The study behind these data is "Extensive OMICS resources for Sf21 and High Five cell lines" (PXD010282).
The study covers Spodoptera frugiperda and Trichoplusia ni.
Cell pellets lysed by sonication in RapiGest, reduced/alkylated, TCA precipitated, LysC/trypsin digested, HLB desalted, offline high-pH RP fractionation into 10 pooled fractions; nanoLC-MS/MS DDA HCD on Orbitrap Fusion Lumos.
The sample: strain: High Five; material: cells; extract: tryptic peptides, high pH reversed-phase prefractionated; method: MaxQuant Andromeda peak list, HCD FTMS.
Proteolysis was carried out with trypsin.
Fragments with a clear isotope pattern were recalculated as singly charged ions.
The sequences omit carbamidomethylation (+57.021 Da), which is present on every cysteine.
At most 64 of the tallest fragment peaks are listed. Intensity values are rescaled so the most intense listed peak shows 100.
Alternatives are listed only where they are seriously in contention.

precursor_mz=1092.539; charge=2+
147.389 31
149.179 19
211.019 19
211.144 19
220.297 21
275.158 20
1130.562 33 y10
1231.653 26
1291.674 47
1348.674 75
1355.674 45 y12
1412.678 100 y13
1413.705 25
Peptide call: TEPLMSLGPQPTPEM[+15.9949]EAIAR 0.60; else another sequence or form 0.40